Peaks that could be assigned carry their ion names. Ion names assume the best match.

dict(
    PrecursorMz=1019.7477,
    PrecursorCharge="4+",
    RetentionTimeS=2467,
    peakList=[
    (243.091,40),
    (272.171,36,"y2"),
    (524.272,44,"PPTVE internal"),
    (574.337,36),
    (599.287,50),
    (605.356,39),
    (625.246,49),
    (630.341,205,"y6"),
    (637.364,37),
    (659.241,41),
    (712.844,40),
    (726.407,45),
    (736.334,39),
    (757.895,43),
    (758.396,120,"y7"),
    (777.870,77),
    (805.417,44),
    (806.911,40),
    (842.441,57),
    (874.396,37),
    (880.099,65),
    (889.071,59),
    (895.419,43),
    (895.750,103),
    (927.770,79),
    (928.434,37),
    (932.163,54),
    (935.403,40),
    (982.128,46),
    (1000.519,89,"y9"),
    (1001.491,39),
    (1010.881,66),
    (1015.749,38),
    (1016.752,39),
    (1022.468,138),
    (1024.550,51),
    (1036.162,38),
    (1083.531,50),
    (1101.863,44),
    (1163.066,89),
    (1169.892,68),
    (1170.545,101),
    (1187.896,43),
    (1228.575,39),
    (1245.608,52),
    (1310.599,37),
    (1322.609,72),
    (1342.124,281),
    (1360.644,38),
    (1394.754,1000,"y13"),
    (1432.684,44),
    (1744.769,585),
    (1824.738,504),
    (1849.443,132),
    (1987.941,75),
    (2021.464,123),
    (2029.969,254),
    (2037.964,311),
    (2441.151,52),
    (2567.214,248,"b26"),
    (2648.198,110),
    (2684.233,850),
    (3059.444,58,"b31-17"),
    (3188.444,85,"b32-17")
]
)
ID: AETPGTGAAFGGRRALPPNTSNAEENDPPTVELQGGLMPR
Estimated confidence: about even, 60%
Lower-ranked matches: -
Observed mass: 4074.962 Da

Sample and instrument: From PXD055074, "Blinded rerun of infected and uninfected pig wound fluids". Origin (species): Sus scrofa domesticus. Experimental condition: material: wound fluid from dressing; time: 24 hours post infection (day 1); extract: endogenous peptides (30 kDa filtrate). Enzyme used for proteolysis: trypsin. Instrument | timsTOF HT.